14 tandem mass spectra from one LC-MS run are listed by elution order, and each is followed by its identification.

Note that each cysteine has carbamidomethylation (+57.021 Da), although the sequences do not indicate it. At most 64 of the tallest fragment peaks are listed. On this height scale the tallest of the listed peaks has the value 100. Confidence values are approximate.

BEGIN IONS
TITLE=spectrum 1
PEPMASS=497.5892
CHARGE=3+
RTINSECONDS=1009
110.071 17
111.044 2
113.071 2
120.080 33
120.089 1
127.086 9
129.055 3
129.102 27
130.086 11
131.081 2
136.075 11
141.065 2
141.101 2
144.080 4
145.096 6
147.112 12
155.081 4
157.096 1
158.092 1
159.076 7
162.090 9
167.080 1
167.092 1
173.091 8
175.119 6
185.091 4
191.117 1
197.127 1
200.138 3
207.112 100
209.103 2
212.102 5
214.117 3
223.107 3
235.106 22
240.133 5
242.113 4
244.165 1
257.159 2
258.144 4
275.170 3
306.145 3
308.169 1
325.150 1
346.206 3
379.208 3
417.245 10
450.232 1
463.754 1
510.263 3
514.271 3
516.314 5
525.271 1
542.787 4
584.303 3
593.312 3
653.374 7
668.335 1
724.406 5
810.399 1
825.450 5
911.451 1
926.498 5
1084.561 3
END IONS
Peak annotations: [(147.112, "y1"), (275.170, "y2"), (346.206, "y3"), (417.245, "y4"), (516.314, "y5"), (653.374, "y6"), (724.406, "y7"), (825.450, "y8"), (926.498, "y9"), (463.754, "y9++"), (514.271, "y10++"), (1084.561, "y11"), (542.787, "y11++"), (593.312, "y12++"), (235.106, "b2"), (306.145, "b3"), (129.102, "y1-H2O"), (130.086, "y1-NH3"), (257.159, "y2-H2O"), (258.144, "y2-NH3"), (584.303, "y12-H2O++"), (207.112, "a2"), (131.081, "internal TG-CO"), (141.065, "internal TG-H2O"), (145.096, "internal AT-CO"), (155.081, "internal AT-H2O"), (159.076, "internal TG"), (173.091, "internal AT"), (209.103, "internal AH"), (308.169, "internal AHV"), (379.208, "internal AHVA"), (110.071, "immonium H"), (120.080, "immonium F")]
Best candidate: SFATGTTTAHVAAQK
Estimated confidence: fairly confident, 90%
Monoisotopic mass: 1489.7525 Da
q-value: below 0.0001
Species: Phaeodactylum tricornutum

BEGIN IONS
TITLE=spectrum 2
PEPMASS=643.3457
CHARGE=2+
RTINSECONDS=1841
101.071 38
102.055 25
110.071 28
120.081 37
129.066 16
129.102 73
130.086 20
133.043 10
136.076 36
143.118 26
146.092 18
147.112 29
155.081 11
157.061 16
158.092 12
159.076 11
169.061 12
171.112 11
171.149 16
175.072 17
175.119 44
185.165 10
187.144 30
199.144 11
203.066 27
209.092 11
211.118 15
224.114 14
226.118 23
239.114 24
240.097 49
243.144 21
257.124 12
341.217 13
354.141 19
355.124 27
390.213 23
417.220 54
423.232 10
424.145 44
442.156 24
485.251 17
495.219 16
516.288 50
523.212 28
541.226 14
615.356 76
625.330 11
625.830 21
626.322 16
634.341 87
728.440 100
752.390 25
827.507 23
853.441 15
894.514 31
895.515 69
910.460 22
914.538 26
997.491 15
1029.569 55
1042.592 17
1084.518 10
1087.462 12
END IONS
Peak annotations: [(175.119, "y1"), (417.220, "y5"), (516.288, "y6"), (615.356, "y7"), (728.440, "y8"), (827.507, "y9"), (914.538, "y10"), (1029.569, "y11"), (257.124, "b2"), (158.092, "y1-NH3"), (239.114, "b2-H2O"), (240.097, "b2-NH3"), (354.141, "b3-H2O"), (355.124, "b3-NH3"), (442.156, "b4-NH3"), (541.226, "b5-NH3"), (752.390, "b7-H2O"), (101.071, "a1"), (634.341, "p-H2O++"), (129.066, "internal GA"), (171.149, "internal VV-CO"), (175.072, "internal DS-CO"), (199.144, "internal VV"), (203.066, "internal DS")]
Best candidate: QQDSVIVVGAGGR
Estimated confidence: confident, 99%
Monoisotopic mass: 1284.6786 Da
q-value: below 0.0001
Species: Phaeodactylum tricornutum

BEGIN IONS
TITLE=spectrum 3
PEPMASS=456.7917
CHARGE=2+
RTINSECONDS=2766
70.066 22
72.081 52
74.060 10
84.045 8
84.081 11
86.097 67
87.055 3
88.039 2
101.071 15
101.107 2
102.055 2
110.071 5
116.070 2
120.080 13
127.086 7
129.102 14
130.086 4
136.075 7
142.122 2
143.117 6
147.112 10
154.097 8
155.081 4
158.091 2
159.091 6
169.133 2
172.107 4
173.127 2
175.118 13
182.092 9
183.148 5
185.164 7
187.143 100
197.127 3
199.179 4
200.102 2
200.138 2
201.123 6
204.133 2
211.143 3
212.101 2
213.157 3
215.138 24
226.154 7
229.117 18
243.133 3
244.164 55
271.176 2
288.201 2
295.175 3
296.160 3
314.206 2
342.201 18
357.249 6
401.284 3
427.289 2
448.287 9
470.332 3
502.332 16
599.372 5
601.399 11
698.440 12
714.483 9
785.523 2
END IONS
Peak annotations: [(147.112, "y1"), (244.164, "y2"), (357.249, "y3"), (470.332, "y4"), (599.372, "y5"), (698.440, "y6"), (215.138, "b2"), (314.206, "b3"), (129.102, "y1-H2O"), (130.086, "y1-NH3"), (226.154, "y2-H2O"), (197.127, "b2-H2O"), (74.060, "a1"), (187.143, "a2"), (183.148, "internal LP-CO"), (185.164, "internal LV-CO"), (201.123, "internal VE-CO"), (211.143, "internal LP"), (213.157, "internal LV"), (229.117, "internal VE"), (243.133, "internal EI"), (342.201, "internal LVE"), (70.066, "immonium P"), (72.081, "immonium V"), (84.045, "immonium E-H2O"), (84.081, "immonium K-NH3"), (86.097, "immonium L/I"), (101.107, "immonium K"), (102.055, "immonium E")]
Best candidate: TLVEILPK
Estimated confidence: confident, 99%
Monoisotopic mass: 911.5692 Da
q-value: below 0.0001
Species: Phaeodactylum tricornutum

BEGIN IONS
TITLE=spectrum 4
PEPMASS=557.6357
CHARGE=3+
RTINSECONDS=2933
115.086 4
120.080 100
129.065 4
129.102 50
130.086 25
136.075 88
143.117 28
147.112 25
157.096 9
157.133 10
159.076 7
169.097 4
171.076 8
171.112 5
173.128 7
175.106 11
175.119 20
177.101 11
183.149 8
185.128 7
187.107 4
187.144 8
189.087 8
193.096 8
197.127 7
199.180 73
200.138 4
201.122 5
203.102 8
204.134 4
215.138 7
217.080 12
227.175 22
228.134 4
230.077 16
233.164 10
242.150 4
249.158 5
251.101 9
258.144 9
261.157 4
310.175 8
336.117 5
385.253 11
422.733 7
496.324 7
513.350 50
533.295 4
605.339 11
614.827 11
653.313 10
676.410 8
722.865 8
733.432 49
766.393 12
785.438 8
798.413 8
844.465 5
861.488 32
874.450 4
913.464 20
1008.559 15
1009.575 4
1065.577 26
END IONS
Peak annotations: [(147.112, "y1"), (513.350, "y4"), (676.410, "y5"), (733.432, "y6"), (861.488, "y7"), (1008.559, "y8"), (1065.577, "y9"), (533.295, "y9++"), (614.827, "y10++"), (722.865, "y12++"), (227.175, "b2"), (129.102, "y1-H2O"), (130.086, "y1-NH3"), (200.138, "y3-NH3++"), (496.324, "y4-NH3"), (844.465, "y7-NH3"), (422.733, "y7-NH3++"), (199.180, "a2"), (187.144, "internal LT-CO"), (189.087, "internal TD-CO"), (197.127, "internal LT-H2O"), (215.138, "internal LT"), (217.080, "internal TD"), (336.117, "internal DYG"), (120.080, "immonium F"), (136.075, "immonium Y")]
Best candidate: LLTDYGFQGYPLRK
Estimated confidence: confident, 99%
Monoisotopic mass: 1669.8828 Da
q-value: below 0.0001
Species: Phaeodactylum tricornutum

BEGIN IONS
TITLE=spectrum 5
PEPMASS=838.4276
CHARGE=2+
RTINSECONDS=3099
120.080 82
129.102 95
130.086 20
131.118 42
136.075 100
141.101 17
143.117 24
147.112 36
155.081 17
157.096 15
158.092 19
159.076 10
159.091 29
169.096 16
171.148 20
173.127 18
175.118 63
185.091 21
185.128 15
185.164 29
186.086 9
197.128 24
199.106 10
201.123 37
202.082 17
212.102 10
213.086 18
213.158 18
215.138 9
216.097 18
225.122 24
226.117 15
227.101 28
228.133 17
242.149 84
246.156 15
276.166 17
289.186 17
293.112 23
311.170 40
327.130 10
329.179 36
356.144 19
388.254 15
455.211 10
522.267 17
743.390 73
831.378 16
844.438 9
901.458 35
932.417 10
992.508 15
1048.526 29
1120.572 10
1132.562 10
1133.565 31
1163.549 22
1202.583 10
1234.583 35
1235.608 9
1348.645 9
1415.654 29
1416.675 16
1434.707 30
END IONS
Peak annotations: [(147.112, "y1"), (289.186, "y3"), (388.254, "y4"), (743.390, "y7"), (844.438, "y8"), (901.458, "y9"), (1048.526, "y10"), (1163.549, "y11"), (1234.583, "y12"), (1434.707, "y14"), (242.149, "b2"), (329.179, "b3"), (129.102, "y1-H2O"), (130.086, "y1-NH3"), (201.123, "y2-NH3"), (225.122, "b2-NH3"), (311.170, "b3-H2O"), (356.144, "internal PEE"), (455.211, "internal PEEV"), (120.080, "immonium F")]
Best candidate: IQSLADFGTPEEVAAK
Estimated confidence: confident, 99%
Monoisotopic mass: 1674.8465 Da
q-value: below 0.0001
Species: Phaeodactylum tricornutum

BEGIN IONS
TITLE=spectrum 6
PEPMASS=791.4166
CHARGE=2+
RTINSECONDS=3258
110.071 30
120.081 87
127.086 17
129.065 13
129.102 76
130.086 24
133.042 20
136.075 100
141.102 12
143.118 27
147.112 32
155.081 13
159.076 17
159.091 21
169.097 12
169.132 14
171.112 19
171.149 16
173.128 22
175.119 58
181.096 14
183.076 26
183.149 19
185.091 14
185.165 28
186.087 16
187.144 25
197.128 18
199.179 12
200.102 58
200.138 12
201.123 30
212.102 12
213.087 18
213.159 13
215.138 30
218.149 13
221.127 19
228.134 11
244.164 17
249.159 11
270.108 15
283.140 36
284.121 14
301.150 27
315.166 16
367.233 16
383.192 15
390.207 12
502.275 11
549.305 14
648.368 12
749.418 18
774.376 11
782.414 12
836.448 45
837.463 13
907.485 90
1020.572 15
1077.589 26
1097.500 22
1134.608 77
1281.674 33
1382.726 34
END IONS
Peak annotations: [(175.119, "y1"), (549.305, "y5"), (648.368, "y6"), (749.418, "y7"), (836.448, "y8"), (907.485, "y9"), (1020.572, "y10"), (1077.589, "y11"), (1134.608, "y12"), (1281.674, "y13"), (1382.726, "y14"), (200.102, "b2"), (301.150, "b3"), (502.275, "y10-NH3++"), (183.076, "b2-NH3"), (283.140, "b3-H2O"), (284.121, "b3-NH3"), (782.414, "p-H2O++"), (143.118, "internal GI-CO"), (159.076, "internal AS"), (171.112, "internal GI"), (173.128, "internal TV-CO"), (201.123, "internal TV"), (228.134, "internal GGI"), (120.081, "immonium F")]
Best candidate: AQTFGGIASTVSSLSR
Estimated confidence: confident, 99%
Monoisotopic mass: 1580.8158 Da
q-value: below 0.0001
Species: Phaeodactylum tricornutum

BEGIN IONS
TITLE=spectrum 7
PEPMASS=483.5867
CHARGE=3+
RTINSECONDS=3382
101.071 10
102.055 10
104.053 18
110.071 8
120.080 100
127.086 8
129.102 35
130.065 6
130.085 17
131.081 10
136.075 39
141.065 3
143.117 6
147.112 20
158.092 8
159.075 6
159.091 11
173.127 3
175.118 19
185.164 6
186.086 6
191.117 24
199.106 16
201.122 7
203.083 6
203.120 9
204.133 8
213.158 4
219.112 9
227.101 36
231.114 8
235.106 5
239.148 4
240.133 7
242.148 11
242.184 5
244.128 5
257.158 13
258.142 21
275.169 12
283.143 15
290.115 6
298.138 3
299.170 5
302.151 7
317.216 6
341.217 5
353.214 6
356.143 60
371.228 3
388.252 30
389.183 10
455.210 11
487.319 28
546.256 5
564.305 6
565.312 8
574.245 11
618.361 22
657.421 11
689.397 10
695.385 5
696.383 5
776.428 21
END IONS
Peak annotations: [(147.112, "y1"), (275.169, "y2"), (388.252, "y3"), (487.319, "y4"), (618.361, "y5"), (689.397, "y6"), (776.428, "y7"), (219.112, "b2"), (574.245, "b5"), (129.102, "y1-H2O"), (130.085, "y1-NH3"), (257.158, "y2-H2O"), (258.142, "y2-NH3"), (371.228, "y3-NH3"), (191.117, "a2"), (546.256, "a5"), (131.081, "internal SA-CO"), (141.065, "internal SA-H2O"), (159.075, "internal SA"), (185.164, "internal VL-CO"), (199.106, "internal PE-CO"), (203.083, "internal AM"), (203.120, "internal MV-CO"), (213.158, "internal VL"), (227.101, "internal PE"), (231.114, "internal MV"), (242.148, "internal LQ"), (290.115, "internal SAM"), (298.138, "internal APE"), (302.151, "internal AMV"), (341.217, "internal VLQ"), (356.143, "internal PEE"), (389.183, "internal VSAM"), (455.210, "internal PEEV"), (101.071, "immonium Q"), (102.055, "immonium E"), (104.053, "immonium M"), (120.080, "immonium F")]
Best candidate: FAPEEVSAMVLQK
Estimated confidence: confident, 99%
Monoisotopic mass: 1447.7381 Da
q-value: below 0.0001
Species: Phaeodactylum tricornutum

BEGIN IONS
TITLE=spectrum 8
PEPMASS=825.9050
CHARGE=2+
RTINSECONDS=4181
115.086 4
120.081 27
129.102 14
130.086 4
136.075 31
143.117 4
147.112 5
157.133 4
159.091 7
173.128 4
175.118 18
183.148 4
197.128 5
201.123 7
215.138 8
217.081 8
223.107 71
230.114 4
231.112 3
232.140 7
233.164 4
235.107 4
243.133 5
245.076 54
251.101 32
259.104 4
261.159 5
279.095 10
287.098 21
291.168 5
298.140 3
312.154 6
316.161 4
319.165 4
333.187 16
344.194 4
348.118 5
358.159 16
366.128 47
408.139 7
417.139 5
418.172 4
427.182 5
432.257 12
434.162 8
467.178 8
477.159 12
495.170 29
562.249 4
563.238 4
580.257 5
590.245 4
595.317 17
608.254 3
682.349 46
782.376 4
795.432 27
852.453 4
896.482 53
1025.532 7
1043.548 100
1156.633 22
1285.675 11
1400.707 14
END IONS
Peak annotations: [(175.118, "y1"), (232.140, "y2"), (333.187, "y3"), (432.257, "y4"), (595.317, "y5"), (682.349, "y6"), (795.432, "y7"), (896.482, "y8"), (1043.548, "y9"), (1156.633, "y10"), (1285.675, "y11"), (1400.707, "y12"), (251.101, "b2"), (366.128, "b3"), (495.170, "b4"), (608.254, "b5"), (316.161, "y3-NH3"), (1025.532, "y9-H2O"), (348.118, "b3-H2O"), (477.159, "b4-H2O"), (590.245, "b5-H2O"), (223.107, "a2"), (467.178, "a4"), (580.257, "a5"), (173.128, "internal LS-CO"), (197.128, "internal TL-H2O"), (201.123, "internal LS"), (215.138, "internal TL"), (217.081, "internal DE-CO"), (233.164, "internal IF-CO"), (243.133, "internal EI"), (245.076, "internal DE"), (261.159, "internal IF"), (279.095, "internal YD"), (358.159, "internal DEI"), (408.139, "internal YDE"), (120.081, "immonium F"), (136.075, "immonium Y")]
Best candidate: SYDEIFTLSYVTGR
Estimated confidence: confident, 99%
Monoisotopic mass: 1649.7937 Da
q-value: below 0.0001
Species: Phaeodactylum tricornutum

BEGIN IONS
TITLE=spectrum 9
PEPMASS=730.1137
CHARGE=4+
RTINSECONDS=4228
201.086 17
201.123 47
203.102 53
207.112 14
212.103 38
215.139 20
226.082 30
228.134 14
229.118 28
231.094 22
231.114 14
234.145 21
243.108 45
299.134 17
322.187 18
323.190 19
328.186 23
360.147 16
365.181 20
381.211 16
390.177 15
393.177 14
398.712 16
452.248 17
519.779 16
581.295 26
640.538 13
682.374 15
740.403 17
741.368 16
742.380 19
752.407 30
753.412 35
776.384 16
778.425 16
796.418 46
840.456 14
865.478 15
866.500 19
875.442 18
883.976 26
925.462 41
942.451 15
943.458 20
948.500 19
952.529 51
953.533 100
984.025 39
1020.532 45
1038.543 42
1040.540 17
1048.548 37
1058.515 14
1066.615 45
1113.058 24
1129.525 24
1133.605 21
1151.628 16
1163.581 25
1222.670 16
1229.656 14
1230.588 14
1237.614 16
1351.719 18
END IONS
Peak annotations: [(234.145, "y2"), (381.211, "y3"), (452.248, "y4"), (581.295, "y5"), (796.418, "y7"), (398.712, "y7++"), (925.462, "y8"), (1038.543, "y9"), (519.779, "y9++"), (1151.628, "y10"), (1222.670, "y11"), (1351.719, "y12"), (740.403, "y13++"), (840.456, "y15++"), (883.976, "y16++"), (948.500, "y17++"), (984.025, "y18++"), (1048.548, "y19++"), (1113.058, "y20++"), (742.380, "y20+++"), (1163.581, "y21++"), (203.102, "b2"), (1020.532, "y9-H2O"), (1133.605, "y10-H2O"), (299.134, "b3-H2O"), (201.086, "internal EA"), (201.123, "internal SL"), (243.108, "internal NQ"), (390.177, "internal NQF")]
Best candidate: TTNQFTEEAESSLKEAILESKEAFSK
Estimated confidence: confident, 99%
Monoisotopic mass: 2916.4240 Da
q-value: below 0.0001
Species: Phaeodactylum tricornutum

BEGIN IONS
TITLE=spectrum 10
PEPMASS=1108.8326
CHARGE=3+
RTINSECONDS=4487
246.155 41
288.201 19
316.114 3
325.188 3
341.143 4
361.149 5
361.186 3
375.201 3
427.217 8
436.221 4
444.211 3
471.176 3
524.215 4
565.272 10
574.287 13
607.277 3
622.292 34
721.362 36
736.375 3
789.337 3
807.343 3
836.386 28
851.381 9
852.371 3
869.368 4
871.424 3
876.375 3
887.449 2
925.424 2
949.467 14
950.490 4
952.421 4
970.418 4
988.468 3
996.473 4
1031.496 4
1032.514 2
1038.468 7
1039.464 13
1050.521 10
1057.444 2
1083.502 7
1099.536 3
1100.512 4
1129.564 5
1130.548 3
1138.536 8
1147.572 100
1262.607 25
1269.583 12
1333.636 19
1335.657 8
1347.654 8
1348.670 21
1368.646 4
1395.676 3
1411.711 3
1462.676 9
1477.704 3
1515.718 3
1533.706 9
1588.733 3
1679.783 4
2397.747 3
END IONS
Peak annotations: [(246.155, "y2"), (361.186, "y3"), (565.272, "y5"), (622.292, "y6"), (721.362, "y7"), (836.386, "y8"), (949.467, "y9"), (1050.521, "y10"), (1147.572, "y11"), (574.287, "y11++"), (1262.607, "y12"), (1333.636, "y13"), (1462.676, "y14"), (1533.706, "y15"), (970.418, "b9"), (1057.444, "b10"), (1032.514, "y10-H2O"), (1129.564, "y11-H2O"), (1130.548, "y11-NH3"), (1515.718, "y15-H2O"), (925.424, "y18-NH3++"), (361.149, "b4-H2O"), (524.215, "b5-H2O"), (316.114, "internal DEA"), (427.217, "internal DPTL")]
Best candidate: GGYTYDEALSQASDLGYAEADPTLDVGGFDAR
Estimated confidence: fairly confident, 90%
Monoisotopic mass: 3323.4742 Da
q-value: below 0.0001
Species: Phaeodactylum tricornutum

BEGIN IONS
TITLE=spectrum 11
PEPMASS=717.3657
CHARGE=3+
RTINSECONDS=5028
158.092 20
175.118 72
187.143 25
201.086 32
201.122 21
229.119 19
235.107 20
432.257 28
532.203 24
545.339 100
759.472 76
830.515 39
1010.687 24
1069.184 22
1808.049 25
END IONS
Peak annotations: [(175.118, "y1"), (432.257, "y4"), (545.339, "y5"), (759.472, "y7"), (830.515, "y8"), (201.086, "b2"), (532.203, "b5"), (158.092, "y1-NH3"), (201.122, "internal IS")]
Best candidate: EAAEMILADDNFATIISAVR
Estimated confidence: fairly confident, 90%
Monoisotopic mass: 2149.0725 Da
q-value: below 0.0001
Species: Phaeodactylum tricornutum

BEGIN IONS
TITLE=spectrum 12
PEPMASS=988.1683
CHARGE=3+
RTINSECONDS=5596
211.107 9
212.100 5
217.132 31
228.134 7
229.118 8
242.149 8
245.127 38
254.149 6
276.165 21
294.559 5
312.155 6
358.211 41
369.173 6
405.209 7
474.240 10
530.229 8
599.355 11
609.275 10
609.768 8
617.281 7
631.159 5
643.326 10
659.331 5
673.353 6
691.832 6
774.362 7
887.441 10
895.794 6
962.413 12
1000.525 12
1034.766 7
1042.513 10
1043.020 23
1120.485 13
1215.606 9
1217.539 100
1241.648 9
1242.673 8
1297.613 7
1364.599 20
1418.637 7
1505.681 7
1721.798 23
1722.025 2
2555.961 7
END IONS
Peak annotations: [(276.165, "y2"), (405.209, "y3"), (617.281, "y5"), (962.413, "y9"), (1120.485, "y11"), (1217.539, "y12"), (609.275, "y12++"), (1364.599, "y13"), (1721.798, "y16"), (643.326, "b7"), (887.441, "b9"), (1000.525, "b10"), (1241.648, "b12"), (217.132, "internal PF-CO"), (228.134, "internal GGL"), (242.149, "internal LQ"), (245.127, "internal PF"), (358.211, "internal PFL"), (599.355, "internal PFLLQ")]
Best candidate: LCGGLAAPFLLQPFLFPSAGSNSPDETR
Estimated confidence: fairly confident, 90%
Monoisotopic mass: 2961.4695 Da
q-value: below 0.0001
Species: Phaeodactylum tricornutum

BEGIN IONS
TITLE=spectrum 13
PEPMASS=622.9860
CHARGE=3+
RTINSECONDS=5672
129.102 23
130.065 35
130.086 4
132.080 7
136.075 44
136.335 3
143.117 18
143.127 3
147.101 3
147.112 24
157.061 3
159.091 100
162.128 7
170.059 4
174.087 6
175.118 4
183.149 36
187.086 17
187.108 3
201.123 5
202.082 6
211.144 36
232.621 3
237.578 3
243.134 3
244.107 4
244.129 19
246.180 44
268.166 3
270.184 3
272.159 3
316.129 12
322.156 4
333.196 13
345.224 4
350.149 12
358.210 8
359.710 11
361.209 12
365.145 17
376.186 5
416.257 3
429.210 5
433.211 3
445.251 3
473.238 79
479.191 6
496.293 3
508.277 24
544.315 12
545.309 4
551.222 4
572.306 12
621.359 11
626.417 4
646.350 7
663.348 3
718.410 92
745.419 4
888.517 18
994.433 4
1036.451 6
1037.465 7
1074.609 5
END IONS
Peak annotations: [(147.112, "y1"), (246.180, "y2"), (361.209, "y3"), (508.277, "y4"), (621.359, "y5"), (718.410, "y6"), (359.710, "y6++"), (888.517, "y8"), (202.082, "b2"), (365.145, "b3"), (551.222, "b4"), (1036.451, "b8"), (129.102, "y1-H2O"), (130.086, "y1-NH3"), (174.087, "a2"), (183.149, "internal LP-CO"), (211.144, "internal LP"), (243.134, "internal EL"), (244.107, "internal WG"), (268.166, "internal GLP"), (316.129, "internal WE"), (322.156, "internal YW-CO"), (350.149, "internal YW"), (358.210, "internal PLF"), (376.186, "internal LFD"), (429.210, "internal WEL"), (473.238, "internal PLFD"), (479.191, "internal YWE"), (572.306, "internal PLFDV"), (136.075, "immonium Y"), (159.091, "immonium W")]
Best candidate: NSYWELWGLPLFDVK
Estimated confidence: confident, 99%
Monoisotopic mass: 1865.9352 Da
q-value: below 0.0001
Species: Phaeodactylum tricornutum

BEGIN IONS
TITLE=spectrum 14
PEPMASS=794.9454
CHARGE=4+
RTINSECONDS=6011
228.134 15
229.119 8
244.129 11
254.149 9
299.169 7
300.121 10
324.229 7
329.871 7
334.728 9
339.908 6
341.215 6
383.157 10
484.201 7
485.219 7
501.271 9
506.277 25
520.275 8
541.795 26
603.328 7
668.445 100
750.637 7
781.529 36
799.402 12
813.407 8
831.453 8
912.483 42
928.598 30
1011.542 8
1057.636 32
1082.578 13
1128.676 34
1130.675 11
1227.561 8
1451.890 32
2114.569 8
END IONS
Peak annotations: [(668.445, "y6"), (334.728, "y6++"), (781.529, "y7"), (928.598, "y8"), (1057.636, "y9"), (1128.676, "y10"), (1451.890, "y13"), (228.134, "b3"), (341.215, "b4"), (799.402, "b9"), (912.483, "b10"), (1011.542, "b11"), (1082.578, "b12"), (229.119, "internal DL"), (300.121, "internal PSD"), (324.229, "internal PIL")]
Best candidate: VGAISAANDLVAAAPSDTTPILAEFLPVIIAR
Estimated confidence: fairly confident, 90%
Monoisotopic mass: 3175.7493 Da
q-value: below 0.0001
Species: Phaeodactylum tricornutum

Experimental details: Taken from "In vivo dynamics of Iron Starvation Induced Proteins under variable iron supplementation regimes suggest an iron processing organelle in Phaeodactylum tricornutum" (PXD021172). organism=Phaeodactylum tricornutum. Recorded for this sample: material: cells. The protease used was trypsin. Measured on Q Exactive Plus.